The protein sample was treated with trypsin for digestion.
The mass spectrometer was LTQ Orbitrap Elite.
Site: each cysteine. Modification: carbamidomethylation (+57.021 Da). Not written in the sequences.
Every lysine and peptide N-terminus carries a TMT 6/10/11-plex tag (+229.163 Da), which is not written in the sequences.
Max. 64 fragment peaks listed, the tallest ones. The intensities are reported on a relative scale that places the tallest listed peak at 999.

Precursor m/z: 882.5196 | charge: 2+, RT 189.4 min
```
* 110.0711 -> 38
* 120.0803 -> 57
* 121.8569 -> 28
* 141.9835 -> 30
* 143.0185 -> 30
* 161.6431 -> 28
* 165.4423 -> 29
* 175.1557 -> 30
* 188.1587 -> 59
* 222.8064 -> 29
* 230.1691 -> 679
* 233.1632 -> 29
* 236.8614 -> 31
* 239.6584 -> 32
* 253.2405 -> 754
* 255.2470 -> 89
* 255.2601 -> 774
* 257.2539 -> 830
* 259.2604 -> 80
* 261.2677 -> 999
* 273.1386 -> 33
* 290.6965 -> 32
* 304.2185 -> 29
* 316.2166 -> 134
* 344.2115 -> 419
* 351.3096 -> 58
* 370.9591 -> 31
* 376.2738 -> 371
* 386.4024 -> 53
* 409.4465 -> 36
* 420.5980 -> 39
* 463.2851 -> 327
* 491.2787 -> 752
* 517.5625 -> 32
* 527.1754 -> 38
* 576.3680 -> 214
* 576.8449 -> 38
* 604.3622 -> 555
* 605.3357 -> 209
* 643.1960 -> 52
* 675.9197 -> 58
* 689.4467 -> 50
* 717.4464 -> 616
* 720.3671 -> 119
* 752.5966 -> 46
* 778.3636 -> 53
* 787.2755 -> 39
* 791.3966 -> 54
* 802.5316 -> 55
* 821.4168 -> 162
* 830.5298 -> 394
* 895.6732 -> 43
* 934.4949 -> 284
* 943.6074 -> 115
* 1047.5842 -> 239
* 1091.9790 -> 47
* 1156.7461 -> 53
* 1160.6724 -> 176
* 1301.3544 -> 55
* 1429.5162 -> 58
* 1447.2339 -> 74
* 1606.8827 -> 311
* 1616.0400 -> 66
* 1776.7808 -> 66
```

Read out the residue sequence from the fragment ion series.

Precursor m/z = 882.5196, charge = 2+, neutral mass = 1763.025 Da.

From the C-terminus, the y series, with water plus one proton (19.018) as its origin:
y1 376.2738: +357.2560 = K(+229.16)
y(n) 720.3671: +344.0933 = a stretch that the mass alone does not identify
y(n) 821.4168: +101.0497 = T
y(n) 934.4949: +113.0781 = L/I
y(n) 1047.5842: +113.0893 = L/I
y(n) 1160.6724: +113.0882 = L/I
Step from the last y ion to MH+: 603.36 = a stretch that the mass alone does not identify

b-ion ladder, read starting at the N-terminus, from a single proton (1.007):
b1 344.2115: +343.2042 = N with the terminal +229.16
b2 491.2787: +147.0672 = F
b3 604.3622: +113.0835 = L/I
b4 717.4464: +113.0842 = L/I
b5 830.5298: +113.0834 = L/I
b6 943.6074: +113.0776 = L/I

Reading, N- to C-terminus: NFLLLLT(344.0933 Da)K (unresolved stretches are given as masses). Mass does not tell L from I, so L stands for either.

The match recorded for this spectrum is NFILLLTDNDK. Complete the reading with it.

344.0933: DND, 344.097 by calculation
Its calculated mass is 1763.023 Da, and the precursor gives 1763.025.

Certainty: 99%
Matched peaks:
Imm-F: 120.0803
whole tag: 230.1691
a1: 316.2166
b1: 344.2115
y1: 376.2738
a2: 463.2851
b2: 491.2787
a3: 576.3680
b3: 604.3622
a4: 689.4467
b4: 717.4464
y4: 720.3671
a5: 802.5316
y5: 821.4168
b5: 830.5298
y6: 934.4949
b6: 943.6074
y7: 1047.5842
y8: 1160.6724